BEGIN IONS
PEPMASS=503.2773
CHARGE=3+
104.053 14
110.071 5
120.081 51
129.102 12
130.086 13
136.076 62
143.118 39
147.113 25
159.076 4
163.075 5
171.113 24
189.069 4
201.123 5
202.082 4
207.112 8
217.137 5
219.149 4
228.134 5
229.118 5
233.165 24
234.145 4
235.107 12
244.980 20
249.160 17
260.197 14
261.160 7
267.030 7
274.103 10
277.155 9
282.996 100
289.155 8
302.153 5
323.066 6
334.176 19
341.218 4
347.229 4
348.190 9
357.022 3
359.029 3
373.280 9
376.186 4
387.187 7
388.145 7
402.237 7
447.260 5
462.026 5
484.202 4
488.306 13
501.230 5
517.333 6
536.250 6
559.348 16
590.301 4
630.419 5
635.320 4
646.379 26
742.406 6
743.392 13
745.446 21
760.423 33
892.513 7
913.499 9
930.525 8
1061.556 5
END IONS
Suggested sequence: VAYLMGLNSADLIK [secure]
Modified residues: none
Formula: C68H114N16O20S
Theoretical neutral mass: 1506.8116 Da
Precursor error: -1.0 ppm
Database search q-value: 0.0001
Precursor neutral mass: 1506.810 Da
Interpreted peaks: 104.053 = imm(M), 129.102 = y1-H2O, 130.086 = y1-NH3, 136.076 = imm(Y), 143.118 = a2, 147.113 = y1, 159.076 = SA internal, 171.113 = b2, 189.069 = MG internal, 201.123 = DL-CO internal, 202.082 = NS internal, 207.112 = AY-CO internal, 228.134 = LN internal, 229.118 = DL internal, 235.107 = AY internal, 249.160 = YL-CO internal, 260.197 = y2, 274.103 = SAD internal, 277.155 = YL internal, 302.153 = LMG internal, 334.176 = b3, 348.190 = AYL internal, 373.280 = y3, 387.187 = SADL internal, 388.145 = NSAD internal, 447.260 = b4, 488.306 = y4, 559.348 = y5, 635.320 = b6, 646.379 = y6, 742.406 = y7-H2O, 743.392 = y7-NH3, 760.423 = y7, 913.499 = y9-NH3, 930.525 = y9, 1061.556 = y10

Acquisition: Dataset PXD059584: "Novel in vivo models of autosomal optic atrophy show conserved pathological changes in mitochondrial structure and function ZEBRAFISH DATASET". Source species: Danio rerio. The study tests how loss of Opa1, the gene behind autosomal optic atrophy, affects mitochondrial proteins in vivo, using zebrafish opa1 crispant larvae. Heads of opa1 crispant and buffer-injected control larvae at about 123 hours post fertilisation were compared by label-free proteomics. The sample: material: larval heads. The peptides result from digestion with trypsin. Data were collected on Q Exactive. Note that fragments of known charge are reported as if singly charged.